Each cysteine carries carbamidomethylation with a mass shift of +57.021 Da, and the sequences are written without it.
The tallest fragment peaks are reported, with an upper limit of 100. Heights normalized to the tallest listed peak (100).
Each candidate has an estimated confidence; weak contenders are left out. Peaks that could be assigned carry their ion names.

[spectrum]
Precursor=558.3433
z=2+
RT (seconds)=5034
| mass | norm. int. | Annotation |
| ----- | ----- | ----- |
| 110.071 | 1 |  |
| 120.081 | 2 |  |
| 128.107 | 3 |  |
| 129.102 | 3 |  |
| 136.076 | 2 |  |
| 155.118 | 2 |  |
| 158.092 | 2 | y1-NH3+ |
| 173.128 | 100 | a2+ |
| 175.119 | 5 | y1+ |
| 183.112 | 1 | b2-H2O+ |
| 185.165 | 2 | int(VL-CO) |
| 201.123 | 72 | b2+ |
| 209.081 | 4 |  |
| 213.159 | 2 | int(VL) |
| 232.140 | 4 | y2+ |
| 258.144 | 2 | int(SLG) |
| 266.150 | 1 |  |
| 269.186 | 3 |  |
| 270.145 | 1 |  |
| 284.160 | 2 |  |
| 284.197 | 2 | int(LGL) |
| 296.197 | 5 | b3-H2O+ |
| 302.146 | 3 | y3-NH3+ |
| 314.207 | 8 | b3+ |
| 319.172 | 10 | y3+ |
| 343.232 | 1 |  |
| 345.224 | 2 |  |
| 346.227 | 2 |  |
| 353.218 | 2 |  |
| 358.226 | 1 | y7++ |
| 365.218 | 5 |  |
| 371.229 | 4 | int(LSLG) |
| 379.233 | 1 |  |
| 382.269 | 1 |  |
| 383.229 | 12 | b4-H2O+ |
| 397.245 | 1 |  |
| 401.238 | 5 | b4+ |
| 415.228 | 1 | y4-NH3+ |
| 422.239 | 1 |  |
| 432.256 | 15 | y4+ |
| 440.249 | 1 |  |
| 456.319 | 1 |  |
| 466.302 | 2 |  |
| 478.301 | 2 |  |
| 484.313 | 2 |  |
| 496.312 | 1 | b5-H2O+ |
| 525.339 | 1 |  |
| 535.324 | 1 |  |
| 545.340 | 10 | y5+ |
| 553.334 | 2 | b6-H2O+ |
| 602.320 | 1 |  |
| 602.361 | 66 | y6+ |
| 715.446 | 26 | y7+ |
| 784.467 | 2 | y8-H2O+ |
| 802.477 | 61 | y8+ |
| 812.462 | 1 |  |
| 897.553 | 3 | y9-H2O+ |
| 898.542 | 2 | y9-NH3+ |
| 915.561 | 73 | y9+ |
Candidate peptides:
  TVLSLGLISGR (confidence 99%)
Explained intensity: 90%
Species: Phaffia rhodozyma
Precursor neutral mass: 1114.672 Da

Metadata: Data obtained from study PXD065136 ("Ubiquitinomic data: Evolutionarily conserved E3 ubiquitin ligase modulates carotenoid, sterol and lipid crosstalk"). Sample origin: Phaffia rhodozyma. Sample details: strain: CBS 6938; material: cells; time: 12 h culture; extract: K-ε-GG ubiquitin remnant peptide enrichment. Cleavage enzyme: trypsin. The mass spectrometer used was Q Exactive HF-X, with HCD as the fragmentation method.